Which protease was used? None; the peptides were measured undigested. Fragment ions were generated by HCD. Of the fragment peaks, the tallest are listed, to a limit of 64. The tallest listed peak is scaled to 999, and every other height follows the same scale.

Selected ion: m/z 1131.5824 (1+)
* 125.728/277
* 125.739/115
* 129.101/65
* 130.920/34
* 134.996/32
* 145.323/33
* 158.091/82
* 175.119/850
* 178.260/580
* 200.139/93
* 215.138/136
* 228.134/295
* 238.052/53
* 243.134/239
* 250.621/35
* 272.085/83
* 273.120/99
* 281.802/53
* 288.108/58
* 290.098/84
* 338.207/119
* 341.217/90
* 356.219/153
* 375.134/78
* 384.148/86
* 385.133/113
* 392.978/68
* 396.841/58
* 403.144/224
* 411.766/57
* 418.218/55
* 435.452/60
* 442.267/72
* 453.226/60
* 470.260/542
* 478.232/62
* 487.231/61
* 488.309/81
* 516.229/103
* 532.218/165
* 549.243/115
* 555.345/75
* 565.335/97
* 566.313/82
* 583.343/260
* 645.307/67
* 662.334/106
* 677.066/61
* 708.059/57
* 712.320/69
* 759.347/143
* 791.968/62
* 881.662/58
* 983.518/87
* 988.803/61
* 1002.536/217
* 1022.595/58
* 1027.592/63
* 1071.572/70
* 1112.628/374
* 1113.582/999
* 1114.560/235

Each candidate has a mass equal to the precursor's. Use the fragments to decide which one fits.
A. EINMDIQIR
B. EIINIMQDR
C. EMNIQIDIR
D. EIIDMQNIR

Which one? B, EIINIMQDR. Count the b and y ions that match: 3 for A, 8 for B, 3 for C and 4 for D.

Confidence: 99%
Marked peaks: y1 (175.119), y4 (549.243), y5 (662.334), y8 (1002.536), b2 (243.134), b3 (356.219), b4 (470.260), b5 (583.343), y4-NH3 (532.218), y5-NH3 (645.307), y6-NH3 (759.347), b5-H2O (565.335), b5-NH3 (566.313), a2 (215.138), a4 (442.267), a5 (555.345), p-H2O (1113.582), p-NH3 (1114.560), IN-CO internal (200.139), IN internal (228.134), IIN internal (341.217), MQD internal (375.134), NIMQ internal (487.231)